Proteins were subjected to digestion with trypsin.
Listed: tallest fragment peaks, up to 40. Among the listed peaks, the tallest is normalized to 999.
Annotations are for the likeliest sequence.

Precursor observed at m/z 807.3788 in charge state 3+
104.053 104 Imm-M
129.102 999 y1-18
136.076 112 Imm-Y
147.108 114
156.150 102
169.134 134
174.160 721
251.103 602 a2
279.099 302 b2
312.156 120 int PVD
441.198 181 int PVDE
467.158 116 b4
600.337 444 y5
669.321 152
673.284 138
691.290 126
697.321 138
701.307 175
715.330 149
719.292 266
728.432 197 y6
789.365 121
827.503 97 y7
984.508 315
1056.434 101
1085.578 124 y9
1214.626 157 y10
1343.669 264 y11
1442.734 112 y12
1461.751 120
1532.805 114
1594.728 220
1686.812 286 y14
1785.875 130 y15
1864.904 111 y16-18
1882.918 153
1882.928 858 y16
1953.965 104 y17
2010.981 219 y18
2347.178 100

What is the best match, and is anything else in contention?
DYMGAPVDEVEEEEVKPVQEK
Chance of being right: 99%

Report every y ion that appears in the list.
y5, y6, y7, y9, y10, y11, y12, y14, y15, y16, y17 and y18.

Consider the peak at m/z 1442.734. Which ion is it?
At m/z 1442.734 the ion is y12, which denotes the last 12 residues (VEEEEVKPVQEK), charge 1+.

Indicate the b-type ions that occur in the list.
b2 and b4.

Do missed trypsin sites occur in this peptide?
No site was missed.